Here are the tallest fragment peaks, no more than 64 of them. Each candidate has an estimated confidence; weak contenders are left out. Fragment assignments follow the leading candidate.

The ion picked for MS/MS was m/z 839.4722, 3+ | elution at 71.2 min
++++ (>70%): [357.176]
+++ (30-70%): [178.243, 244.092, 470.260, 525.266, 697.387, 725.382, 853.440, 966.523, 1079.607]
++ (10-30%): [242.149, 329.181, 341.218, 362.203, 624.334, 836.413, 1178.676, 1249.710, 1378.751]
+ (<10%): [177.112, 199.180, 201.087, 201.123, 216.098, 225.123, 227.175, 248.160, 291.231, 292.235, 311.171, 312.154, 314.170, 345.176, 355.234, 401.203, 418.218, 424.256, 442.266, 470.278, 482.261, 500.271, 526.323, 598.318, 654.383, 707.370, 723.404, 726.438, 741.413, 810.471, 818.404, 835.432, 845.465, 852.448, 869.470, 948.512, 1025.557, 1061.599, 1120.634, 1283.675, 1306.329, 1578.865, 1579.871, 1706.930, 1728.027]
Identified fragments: 199.180 (internal LL-CO); 201.087 (internal EA); 201.123 (internal SL); 216.098 (a2); 227.175 (internal LL); 242.149 (internal LQ); 244.092 (b2); 248.160 (y2); 314.170 (internal LEA); 329.181 (a3); 341.218 (internal LQV); 345.176 (y3-NH3); 355.234 (internal LLQ); 357.176 (b3); 362.203 (y3); 401.203 (internal SLEA); 418.218 (y7-H2O²⁺); 442.266 (a4); 470.260 (b4); 525.266 (y4); 598.318 (b5); 624.334 (y5); 697.387 (b6); 707.370 (y6-H2O); 725.382 (y6); 810.471 (b7); 835.432 (y7-H2O); 836.413 (y7-NH3); 853.440 (y7); 948.512 (y8-H2O); 966.523 (y8); 1025.557 (b9); 1061.599 (y9-H2O); 1079.607 (y9); 1120.634 (b10-H2O); 1178.676 (y10); 1249.710 (y11); 1378.751 (y12); 1578.865 (y14); 1579.871 (y14 M+1); 1706.930 (y15)
Suggested sequence: [Carbamyl]-AELLQVLQSLEAVLIQTVYNTK 0.90
Mass error: +2.0 ppm; Explained intensity: 82%; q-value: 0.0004; From protein: Basement membrane-specific heparan sulfate proteoglycan core protein (HSPG2, P98160); Location: 680-701; Species: Homo sapiens; Measured neutral mass: 2515.395 Da

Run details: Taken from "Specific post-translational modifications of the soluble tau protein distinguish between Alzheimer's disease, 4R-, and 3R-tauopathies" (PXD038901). The sample originates from Homo sapiens. Experimental condition: material: post mortem brain cortex. Cleaved with trypsin. Setup: Orbitrap Fusion Lumos, HCD.